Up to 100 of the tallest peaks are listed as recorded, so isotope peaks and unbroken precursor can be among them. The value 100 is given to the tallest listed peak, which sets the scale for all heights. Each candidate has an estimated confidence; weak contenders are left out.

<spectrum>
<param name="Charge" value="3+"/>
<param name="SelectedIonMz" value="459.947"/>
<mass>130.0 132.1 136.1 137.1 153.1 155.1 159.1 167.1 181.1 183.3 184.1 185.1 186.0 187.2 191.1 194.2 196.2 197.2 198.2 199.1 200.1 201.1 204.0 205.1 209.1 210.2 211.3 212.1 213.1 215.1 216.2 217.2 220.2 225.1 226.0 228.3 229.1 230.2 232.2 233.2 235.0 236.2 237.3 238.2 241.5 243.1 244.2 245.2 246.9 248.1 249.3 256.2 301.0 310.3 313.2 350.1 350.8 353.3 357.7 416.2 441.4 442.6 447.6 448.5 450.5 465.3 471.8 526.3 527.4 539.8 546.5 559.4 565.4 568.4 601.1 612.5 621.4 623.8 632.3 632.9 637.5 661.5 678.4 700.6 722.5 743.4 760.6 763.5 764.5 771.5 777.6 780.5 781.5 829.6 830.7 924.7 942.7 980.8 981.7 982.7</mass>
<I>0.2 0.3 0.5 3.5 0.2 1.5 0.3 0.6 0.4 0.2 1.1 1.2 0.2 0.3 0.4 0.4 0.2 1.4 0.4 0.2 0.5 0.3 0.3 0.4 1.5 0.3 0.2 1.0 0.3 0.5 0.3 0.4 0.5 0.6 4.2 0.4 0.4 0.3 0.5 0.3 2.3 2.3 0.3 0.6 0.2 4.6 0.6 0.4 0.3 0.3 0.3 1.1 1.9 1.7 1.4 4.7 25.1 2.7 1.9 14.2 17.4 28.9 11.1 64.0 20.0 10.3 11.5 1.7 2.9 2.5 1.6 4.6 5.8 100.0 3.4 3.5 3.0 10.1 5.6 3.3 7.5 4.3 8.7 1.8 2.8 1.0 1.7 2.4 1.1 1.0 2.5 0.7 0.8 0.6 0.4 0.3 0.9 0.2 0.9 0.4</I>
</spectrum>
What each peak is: y4 at 465.3 | y6++ +VK(+8) at 350.8 | y8++ +LE at 471.8 | y9++ +K(+8) at 539.8 | y10++ +G at 568.4 | y11++ +Q at 632.3 | b2 +NQ at 243.1 | b6 at 678.4 | b7 +V at 777.6 | b11++ at 612.5 | y1-H2O at 137.1 | y10-H2O++ at 559.4 | y11-H2O+++ at 416.2 | b2-NH3 at 226.0 | b8-H2O++ at 448.5 | y11-H2O++ or y11-NH3++ at 623.8
Potential peptides:
- NQGK(+8)LEVK(+8)PNVK(+8): 99%
Modifications: a heavy SILAC label on K4, a heavy SILAC label on K8 and a heavy SILAC label on K12
Calculated mass: 1376.8202 Da
Intensity explained: 62%
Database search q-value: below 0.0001
Source protein: NADP-dependent malic enzyme, malate dehydrogenase (maeB, A0A0H3K8Z1)
Position in protein: 14-25
Organism: Staphylococcus aureus
Observed mass: 1376.819 Da
Residues whose order the peaks leave open: L5-E6, P9-V11

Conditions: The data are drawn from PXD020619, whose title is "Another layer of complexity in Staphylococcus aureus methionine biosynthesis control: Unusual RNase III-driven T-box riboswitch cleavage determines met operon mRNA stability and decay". Species of origin: Staphylococcus aureus subsp. aureus str. Newman. Conditions of this sample: strain: Newman; material: cells; medium: chemically defined medium without methionine; treatment: methionine addition after methionine deprivation; dose: 10 mM methionine. The peptides result from digestion with trypsin. Fragment m/z values are accurate only to about 0.5.